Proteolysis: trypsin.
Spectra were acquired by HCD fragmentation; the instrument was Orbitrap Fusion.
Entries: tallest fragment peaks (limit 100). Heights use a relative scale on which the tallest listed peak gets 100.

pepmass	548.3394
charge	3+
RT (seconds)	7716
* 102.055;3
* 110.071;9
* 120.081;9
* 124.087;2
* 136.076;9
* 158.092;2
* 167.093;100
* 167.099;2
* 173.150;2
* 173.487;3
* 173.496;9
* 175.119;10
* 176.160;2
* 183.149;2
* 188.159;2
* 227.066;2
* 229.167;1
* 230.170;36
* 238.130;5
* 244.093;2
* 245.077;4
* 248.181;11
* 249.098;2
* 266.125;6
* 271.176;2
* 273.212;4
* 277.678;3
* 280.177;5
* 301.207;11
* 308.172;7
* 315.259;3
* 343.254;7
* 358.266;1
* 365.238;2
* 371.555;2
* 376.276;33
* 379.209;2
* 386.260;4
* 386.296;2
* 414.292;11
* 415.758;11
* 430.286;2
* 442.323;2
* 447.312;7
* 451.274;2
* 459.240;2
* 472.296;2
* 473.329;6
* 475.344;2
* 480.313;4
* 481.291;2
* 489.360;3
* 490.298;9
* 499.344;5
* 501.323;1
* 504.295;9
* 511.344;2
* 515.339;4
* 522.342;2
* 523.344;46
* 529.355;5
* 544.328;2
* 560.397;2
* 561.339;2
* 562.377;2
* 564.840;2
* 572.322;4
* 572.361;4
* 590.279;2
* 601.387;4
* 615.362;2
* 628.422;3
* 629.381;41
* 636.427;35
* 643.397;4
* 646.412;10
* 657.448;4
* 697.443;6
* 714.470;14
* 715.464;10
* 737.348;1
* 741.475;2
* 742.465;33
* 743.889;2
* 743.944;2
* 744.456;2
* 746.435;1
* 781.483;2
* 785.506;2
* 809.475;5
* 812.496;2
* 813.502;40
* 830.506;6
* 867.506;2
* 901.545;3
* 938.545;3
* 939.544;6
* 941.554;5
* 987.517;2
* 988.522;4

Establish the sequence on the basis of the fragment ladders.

The 3+ precursor at m/z 548.3394 corresponds to a neutral mass of 1641.996 Da.

y series from the C-terminal end, starting value H2O + H+ (19.018):
y1 376.276: +357.258 = K(+229.16)
y2 523.344: +147.068 = F
y3 636.427: +113.083 = L/I
y4 830.506: +194.079 = H(+57.02)
y5 901.545: +71.039 = A
What is left from the last y ion to MH+: 741.46 = a gap of unknown composition

b ions read from the N-terminal end; the starting point is a proton (1.007):
b1 301.207: +300.200 = A with the terminal +229.16
b2 414.292: +113.085 = L/I
b3 515.339: +101.047 = T
b4 572.361: +57.022 = G
b5 629.381: +57.020 = G
b6 742.465: +113.084 = L/I
b7 813.502: +71.037 = A

The matching peptide is (+229.16)-ALTGGIAH(+57.02)LFK(+229.16); 1641.997 Da is its calculated mass. The ladders do not distinguish L from I.

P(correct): 0.90
Marked peaks: 376.28 [y1]; 523.34 [y2]; 636.43 [y3]; 830.51 [y4]; 415.76 [y4^2]; 901.55 [y5]; 451.27 [y5^2]; 564.84 [y8^2]; 615.36 [y9^2]; 301.21 [b1]; 414.29 [b2]; 515.34 [b3]; 572.36 [b4]; 629.38 [b5]; 742.47 [b6]; 813.50 [b7]; 504.30 [b8^2]; 358.27 [y1-H2O]; 812.50 [y4-H2O]; 273.21 [a1]; 386.30 [a2]; 601.39 [a5]; 714.47 [a6]; 785.51 [a7]; 238.13 [int. AH(+57.02)-CO]; 266.13 [int. AH(+57.02)]; 280.18 [int. H(+57.02)L-CO]; 308.17 [int. H(+57.02)L]; 379.21 [int. IAH(+57.02)]; 110.07 [imm H]; 120.08 [imm F]; 230.17 [tag ion]